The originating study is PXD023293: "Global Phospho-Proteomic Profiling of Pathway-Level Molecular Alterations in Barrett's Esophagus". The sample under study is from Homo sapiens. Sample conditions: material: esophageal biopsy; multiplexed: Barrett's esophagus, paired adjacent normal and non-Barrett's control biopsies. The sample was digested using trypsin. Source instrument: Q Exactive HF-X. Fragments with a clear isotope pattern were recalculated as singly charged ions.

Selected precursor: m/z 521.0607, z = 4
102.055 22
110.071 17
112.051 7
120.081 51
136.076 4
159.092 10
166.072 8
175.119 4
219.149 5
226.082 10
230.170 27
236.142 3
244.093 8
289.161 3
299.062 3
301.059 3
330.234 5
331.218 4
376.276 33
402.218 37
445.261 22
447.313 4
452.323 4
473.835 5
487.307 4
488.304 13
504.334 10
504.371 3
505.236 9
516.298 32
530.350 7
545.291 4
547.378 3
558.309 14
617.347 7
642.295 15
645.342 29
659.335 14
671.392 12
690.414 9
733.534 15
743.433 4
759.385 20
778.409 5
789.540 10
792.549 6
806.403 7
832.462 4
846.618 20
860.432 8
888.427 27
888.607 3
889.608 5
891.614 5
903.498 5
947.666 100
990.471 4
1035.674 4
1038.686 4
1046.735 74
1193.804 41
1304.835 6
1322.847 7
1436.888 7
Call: [+229.1629]-TNAENEFVTIK[+229.1629]K[+229.1629], secure, 99%
PTMs: a TMT 6/10/11-plex tag on the N-terminus, a TMT 6/10/11-plex tag on K11 and a TMT 6/10/11-plex tag on K12 | Calculated mass: 2080.2137 Da | Mass error: +0.0 ppm | Share of listed intensity explained: 66% | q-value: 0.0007 | From protein: Keratin, type II cytoskeletal 1 (KRT1, P04264) | Position in protein: 278-289 | Species: Homo sapiens | Observed mass: 2080.214 Da | Stretches of unproven order: none
Assignments:
y1	376.28
y2	733.53
y3	846.62
y4	947.67
y5	1046.74
y6	1193.80
y7	1322.85
y8	1436.89
b1	331.22
b2	445.26
b3	516.30
b4	645.34
b5	759.39
b6	888.43
y7-H2O	1304.84
a3	488.30
a4	617.35
a6	860.43
int. EN-H2O	226.08
int. EN	244.09
imm E	102.06
imm F	120.08
whole tag	230.17